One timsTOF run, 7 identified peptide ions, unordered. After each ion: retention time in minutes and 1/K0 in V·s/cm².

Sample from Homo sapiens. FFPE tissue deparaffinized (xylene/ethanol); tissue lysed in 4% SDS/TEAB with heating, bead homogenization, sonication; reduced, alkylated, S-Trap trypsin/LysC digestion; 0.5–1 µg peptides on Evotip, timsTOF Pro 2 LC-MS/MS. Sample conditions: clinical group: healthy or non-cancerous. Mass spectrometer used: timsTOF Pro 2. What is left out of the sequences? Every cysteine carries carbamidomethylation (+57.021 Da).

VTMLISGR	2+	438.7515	28.5	0.786
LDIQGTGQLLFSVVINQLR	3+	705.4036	86.6	0.978
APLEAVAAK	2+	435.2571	14.2	0.788
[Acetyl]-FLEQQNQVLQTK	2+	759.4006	63.3	1.037
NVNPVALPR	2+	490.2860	27.8	0.810
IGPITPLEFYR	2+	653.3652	66.5	0.959
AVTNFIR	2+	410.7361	26.7	0.761